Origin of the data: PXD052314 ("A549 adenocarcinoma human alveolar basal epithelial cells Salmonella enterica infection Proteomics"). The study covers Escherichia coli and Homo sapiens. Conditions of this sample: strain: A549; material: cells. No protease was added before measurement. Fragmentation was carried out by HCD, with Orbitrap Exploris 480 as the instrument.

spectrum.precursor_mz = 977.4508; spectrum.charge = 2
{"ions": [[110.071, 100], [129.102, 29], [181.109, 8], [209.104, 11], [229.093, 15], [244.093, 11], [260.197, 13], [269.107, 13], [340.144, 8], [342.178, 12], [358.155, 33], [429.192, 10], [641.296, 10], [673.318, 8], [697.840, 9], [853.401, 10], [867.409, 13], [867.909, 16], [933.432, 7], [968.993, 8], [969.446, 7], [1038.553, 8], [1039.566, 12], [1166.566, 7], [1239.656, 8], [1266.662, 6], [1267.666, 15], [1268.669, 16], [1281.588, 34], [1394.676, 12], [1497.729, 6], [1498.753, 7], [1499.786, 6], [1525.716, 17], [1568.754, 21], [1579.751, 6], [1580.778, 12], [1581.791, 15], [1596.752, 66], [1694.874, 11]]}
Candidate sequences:
#1 NEFGYSNRVVDLMAHMA [90%]
PTMs: none
Theoretical neutral mass: 1952.8873 Da
Share of listed intensity explained: 64%
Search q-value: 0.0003
Protein match: Glyceraldehyde-3-phosphate dehydrogenase (GAPDH, P04406)
Location: 316-332
Species: Homo sapiens
Measured neutral mass: 1952.887 Da
Order taken from the database: N1-E2, F3-V10, M16-A17
Identified fragments: H immonium 110.071, int AH-CO 181.109, int AH 209.104, b2 244.093, int HM 269.107, y3-H2O 340.144, y3 358.155, y4 429.192, b11 2+ 641.296, y6 673.318, b12 2+ 697.840, b15 2+ 867.409, b15 2+ isotope 867.909, b10 1166.566, b11 1281.588, b12 1394.676, b13 1525.716, a14 1568.754, b14 1596.752